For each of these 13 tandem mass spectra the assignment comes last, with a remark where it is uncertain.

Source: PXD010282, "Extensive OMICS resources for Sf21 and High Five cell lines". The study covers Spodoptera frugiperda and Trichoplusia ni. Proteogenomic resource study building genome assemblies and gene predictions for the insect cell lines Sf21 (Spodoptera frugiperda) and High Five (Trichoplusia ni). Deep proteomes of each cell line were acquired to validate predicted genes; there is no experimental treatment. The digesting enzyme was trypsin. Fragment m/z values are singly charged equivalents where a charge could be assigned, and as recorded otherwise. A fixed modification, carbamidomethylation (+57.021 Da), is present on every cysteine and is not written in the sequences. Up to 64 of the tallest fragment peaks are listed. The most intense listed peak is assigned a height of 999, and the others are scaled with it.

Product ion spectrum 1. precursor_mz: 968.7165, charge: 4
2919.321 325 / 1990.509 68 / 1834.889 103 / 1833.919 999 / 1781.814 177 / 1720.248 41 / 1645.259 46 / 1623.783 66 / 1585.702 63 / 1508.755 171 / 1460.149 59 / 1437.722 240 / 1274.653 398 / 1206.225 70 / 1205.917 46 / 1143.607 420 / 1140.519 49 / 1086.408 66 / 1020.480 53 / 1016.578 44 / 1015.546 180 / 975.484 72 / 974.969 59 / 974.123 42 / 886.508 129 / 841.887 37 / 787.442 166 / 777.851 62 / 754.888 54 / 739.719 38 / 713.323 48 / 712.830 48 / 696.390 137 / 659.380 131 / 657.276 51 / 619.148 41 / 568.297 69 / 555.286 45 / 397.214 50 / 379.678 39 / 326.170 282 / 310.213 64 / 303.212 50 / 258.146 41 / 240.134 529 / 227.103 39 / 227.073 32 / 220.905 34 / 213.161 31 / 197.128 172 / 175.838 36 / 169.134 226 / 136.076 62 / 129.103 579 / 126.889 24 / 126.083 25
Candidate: EKPVIEEKPEEEEDEIDPLDAYMQEVQQEVRK, high
Peak assignments: 129.103 y1-H2O | 136.076 imm Y | 169.134 PV-CO internal | 197.128 PV internal | 213.161 VI internal | 227.103 PE internal | 240.134 b2-H2O | 258.146 b2 | 303.212 y2 | 310.213 PVI internal | 326.170 IDP internal | 568.297 PVIEE internal | 659.380 y5 | 696.390 b6 | 754.888 y12²⁺ | 787.442 y6 | 886.508 y7 | 974.969 y16²⁺ | 1015.546 y8 | 1143.607 y9 | 1274.653 y10 | 1437.722 b12 | 1460.149 y24²⁺ | 1508.755 y12 | 1623.783 y13 | 1833.919 y15 | 2919.321 y24

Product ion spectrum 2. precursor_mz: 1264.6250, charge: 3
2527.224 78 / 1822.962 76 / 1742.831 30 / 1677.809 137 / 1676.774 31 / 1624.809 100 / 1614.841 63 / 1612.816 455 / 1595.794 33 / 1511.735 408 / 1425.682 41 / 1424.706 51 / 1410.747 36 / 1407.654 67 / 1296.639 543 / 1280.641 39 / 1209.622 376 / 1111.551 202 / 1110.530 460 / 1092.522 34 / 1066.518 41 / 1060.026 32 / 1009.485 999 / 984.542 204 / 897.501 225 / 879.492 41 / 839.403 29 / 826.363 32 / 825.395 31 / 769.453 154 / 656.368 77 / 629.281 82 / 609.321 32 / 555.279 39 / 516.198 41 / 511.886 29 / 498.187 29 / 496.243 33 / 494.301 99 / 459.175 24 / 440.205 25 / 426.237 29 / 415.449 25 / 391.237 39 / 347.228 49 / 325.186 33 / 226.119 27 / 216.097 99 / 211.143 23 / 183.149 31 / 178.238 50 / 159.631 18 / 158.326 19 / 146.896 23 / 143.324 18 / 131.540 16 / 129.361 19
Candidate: KTESPLLQSPESLSDPINTELSQSVTPSSEDFSLK as its M+1 isotope, high
Peak assignments: 183.149 PL-CO internal | 211.143 PL internal | 216.097 QS internal | 347.228 y3 | 426.237 LQSP internal | 494.301 y4 | 496.243 y9-H2O²⁺ | 516.198 PSSED internal | 555.279 PINTE internal | 609.321 y5 | 629.281 PESLSD internal | 656.368 b6 | 769.453 b7 | 825.395 y7 | 879.492 b8-H2O | 897.501 b8 | 984.542 b9 | 1009.485 y9 | 1092.522 y10-H2O | 1110.530 y10 | 1209.622 y11 | 1280.641 b12-NH3 | 1296.639 y12 | 1407.654 y13-NH3 | 1410.747 b13 | 1424.706 y13 | 1511.735 y14 | 1595.794 b15-NH3 | 1612.816 b15 | 1624.809 y15 | 1822.962 b17

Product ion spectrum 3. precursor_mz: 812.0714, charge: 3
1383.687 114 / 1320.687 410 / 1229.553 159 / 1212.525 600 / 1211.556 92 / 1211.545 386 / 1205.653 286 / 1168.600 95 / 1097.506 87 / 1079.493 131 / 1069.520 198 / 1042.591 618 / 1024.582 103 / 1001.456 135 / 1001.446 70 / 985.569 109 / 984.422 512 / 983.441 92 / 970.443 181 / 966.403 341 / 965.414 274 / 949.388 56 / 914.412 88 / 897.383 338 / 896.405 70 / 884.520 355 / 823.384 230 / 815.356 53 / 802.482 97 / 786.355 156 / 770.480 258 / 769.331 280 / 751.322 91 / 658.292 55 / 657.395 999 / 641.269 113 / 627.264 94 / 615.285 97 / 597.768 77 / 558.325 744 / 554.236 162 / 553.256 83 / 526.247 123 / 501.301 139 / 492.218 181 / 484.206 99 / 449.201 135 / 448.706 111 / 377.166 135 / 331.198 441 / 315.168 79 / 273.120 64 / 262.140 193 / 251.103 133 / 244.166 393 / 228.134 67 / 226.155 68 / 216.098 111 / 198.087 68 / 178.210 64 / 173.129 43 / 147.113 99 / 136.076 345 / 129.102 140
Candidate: unassigned

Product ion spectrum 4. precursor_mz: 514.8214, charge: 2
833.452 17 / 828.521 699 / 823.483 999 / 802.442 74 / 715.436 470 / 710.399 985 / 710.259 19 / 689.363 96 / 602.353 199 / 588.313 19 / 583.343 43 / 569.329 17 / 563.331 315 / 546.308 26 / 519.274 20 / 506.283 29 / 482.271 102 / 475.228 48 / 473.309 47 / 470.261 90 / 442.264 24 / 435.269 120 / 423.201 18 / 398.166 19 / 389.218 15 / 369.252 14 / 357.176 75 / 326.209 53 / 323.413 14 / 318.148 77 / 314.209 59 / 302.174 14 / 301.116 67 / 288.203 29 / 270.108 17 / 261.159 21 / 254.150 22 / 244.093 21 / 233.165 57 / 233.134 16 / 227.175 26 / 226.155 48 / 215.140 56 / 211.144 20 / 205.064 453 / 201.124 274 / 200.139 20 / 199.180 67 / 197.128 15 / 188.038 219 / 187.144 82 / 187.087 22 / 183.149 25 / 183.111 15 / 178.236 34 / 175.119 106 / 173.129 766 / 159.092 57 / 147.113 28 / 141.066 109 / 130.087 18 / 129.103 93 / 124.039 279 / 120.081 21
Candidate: SIILENLVK, moderate
Peak assignments: 129.103 y1-H2O | 130.087 y1-NH3 | 147.113 y1 | 173.129 a2 | 183.111 b2-H2O | 201.124 b2 | 314.209 b3 | 357.176 LEN internal | 470.261 ILEN internal | 473.309 y4 | 602.353 y5 | 715.436 y6 | 828.521 y7

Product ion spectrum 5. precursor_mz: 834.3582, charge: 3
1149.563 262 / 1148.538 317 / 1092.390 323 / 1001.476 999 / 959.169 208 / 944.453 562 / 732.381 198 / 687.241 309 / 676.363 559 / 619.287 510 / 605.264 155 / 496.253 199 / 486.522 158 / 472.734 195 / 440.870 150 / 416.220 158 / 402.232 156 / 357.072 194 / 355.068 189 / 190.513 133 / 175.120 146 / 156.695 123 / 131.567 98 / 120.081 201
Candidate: unassigned

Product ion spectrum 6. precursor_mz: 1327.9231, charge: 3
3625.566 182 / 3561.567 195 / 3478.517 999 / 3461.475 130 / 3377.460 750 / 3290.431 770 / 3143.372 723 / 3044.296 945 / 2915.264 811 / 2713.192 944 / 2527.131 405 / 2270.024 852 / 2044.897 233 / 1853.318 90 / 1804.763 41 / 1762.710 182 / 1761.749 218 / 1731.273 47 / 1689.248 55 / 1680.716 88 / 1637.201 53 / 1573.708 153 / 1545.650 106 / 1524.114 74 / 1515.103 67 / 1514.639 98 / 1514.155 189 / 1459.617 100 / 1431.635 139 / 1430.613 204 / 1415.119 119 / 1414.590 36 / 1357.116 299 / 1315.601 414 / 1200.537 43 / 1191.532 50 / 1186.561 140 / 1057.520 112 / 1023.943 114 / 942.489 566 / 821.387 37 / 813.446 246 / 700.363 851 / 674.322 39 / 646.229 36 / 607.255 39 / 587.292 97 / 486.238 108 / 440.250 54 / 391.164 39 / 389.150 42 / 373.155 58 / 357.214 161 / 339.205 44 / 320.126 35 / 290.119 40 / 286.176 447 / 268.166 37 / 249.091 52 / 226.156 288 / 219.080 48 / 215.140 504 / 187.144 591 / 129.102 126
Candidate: TLAAM(ox)TSFVESDGEGAEPKPSVSEDDEEDELPARDEL, very high
Peak assignments: 187.144 a2 | 215.140 b2 | 219.080 AM(ox) internal | 226.156 PK internal | 249.091 M(ox)T internal | 268.166 b3-H2O | 286.176 b3 | 290.119 AAM(ox) internal | 320.126 AM(ox)T internal | 339.205 b4-H2O | 357.214 b4 | 391.164 AAM(ox)T internal | 440.250 b5-CH4SO | 486.238 b5-H2O | 587.292 b6-H2O | 674.322 b7-H2O | 700.363 y6 | 813.446 y7 | 821.387 b8-H2O | 942.489 y8 | 1057.520 y9 | 1186.561 y10 | 1191.532 y21-NH3²⁺ | 1315.601 y11 | 1357.116 y25²⁺ | 1430.613 y12 | 1514.155 y28-NH3²⁺ | 1545.650 y13 | 1637.201 y30-NH3²⁺ | 1680.716 y31-NH3²⁺ | 1689.248 y31²⁺ | 1761.749 y15 | 1804.763 y33-NH3²⁺ | 2044.897 y18 | 2270.024 y20 | 2527.131 y23 | 2713.192 y25 | 2915.264 y27 | 3044.296 y28 | 3143.372 y29 | 3290.431 y30 | 3377.460 y31 | 3461.475 y32-NH3 | 3478.517 y32 | 3561.567 y33-CH4SO | 3625.566 y33

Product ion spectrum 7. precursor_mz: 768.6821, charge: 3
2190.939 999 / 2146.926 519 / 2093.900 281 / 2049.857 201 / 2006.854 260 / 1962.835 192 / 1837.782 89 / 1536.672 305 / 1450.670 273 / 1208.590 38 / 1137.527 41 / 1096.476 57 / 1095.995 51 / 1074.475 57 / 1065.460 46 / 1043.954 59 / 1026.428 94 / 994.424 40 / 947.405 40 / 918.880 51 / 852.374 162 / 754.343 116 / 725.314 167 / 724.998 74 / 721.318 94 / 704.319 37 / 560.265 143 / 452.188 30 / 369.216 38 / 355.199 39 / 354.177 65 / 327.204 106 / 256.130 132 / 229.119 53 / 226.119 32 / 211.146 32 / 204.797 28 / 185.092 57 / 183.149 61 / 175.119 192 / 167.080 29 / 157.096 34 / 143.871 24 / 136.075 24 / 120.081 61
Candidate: no reliable match

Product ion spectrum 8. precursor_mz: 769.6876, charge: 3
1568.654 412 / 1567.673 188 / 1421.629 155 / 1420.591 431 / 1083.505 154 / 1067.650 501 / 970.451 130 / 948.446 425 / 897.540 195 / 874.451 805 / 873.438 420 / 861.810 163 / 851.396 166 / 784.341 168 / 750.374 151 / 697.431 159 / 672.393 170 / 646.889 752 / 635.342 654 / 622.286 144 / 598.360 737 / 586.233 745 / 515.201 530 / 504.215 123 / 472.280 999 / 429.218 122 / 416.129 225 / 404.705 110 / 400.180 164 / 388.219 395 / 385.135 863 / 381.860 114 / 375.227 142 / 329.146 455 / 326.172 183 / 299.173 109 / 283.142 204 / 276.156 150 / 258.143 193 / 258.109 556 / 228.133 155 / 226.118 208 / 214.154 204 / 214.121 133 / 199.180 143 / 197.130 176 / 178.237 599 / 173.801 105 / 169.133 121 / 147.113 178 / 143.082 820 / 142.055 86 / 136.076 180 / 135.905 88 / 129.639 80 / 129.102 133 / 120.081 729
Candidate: unidentified

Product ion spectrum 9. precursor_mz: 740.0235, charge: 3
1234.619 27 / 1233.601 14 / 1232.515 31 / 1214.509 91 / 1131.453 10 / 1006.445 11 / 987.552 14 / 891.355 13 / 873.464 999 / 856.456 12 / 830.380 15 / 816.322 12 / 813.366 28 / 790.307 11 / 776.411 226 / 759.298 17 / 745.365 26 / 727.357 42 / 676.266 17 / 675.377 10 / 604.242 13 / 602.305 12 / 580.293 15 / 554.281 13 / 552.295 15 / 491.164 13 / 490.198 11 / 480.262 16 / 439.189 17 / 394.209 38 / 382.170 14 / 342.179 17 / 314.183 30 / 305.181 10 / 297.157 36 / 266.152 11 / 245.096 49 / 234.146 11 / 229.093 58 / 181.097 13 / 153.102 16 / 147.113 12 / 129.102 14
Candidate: not identified

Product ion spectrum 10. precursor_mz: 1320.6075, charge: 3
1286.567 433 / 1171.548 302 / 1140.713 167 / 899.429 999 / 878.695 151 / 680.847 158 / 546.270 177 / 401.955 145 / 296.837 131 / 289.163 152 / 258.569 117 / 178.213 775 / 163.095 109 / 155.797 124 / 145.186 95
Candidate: DIQEPMLNVASSMAGNPFSGLVDNSVDGTNPQQGAENR, low
Peak assignments: 289.163 y2 | 546.270 y5 | 899.429 y8 | 1171.548 y11 | 1286.567 y12

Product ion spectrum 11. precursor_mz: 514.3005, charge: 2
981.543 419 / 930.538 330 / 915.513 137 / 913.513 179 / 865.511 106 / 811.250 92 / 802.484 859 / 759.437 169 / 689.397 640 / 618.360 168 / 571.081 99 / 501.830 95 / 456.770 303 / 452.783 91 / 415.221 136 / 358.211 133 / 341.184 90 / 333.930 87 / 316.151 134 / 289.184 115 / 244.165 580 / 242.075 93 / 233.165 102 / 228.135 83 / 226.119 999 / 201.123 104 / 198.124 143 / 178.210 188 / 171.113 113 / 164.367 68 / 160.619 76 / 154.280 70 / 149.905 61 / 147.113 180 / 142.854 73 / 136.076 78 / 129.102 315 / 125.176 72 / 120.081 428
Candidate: QPLPPGPPPK, low / PQLPPGPPPK, very low
Peak assignments, taking the likeliest candidate: 129.102 y1-H2O | 147.113 y1 | 198.124 a2 | 226.119 b2 | 244.165 y2 | 689.397 y7 | 802.484 y8

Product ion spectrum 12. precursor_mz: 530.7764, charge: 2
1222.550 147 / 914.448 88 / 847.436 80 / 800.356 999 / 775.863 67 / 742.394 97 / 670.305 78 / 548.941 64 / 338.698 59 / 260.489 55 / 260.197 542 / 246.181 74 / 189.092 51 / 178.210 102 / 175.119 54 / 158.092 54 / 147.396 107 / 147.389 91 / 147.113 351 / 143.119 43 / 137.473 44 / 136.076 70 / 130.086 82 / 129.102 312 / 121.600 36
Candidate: no confident match

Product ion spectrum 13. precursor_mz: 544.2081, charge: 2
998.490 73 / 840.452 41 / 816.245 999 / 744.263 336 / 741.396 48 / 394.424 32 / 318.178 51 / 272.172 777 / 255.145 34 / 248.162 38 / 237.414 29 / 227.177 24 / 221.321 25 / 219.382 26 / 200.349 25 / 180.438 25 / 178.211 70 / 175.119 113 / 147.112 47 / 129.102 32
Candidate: no peptide assigned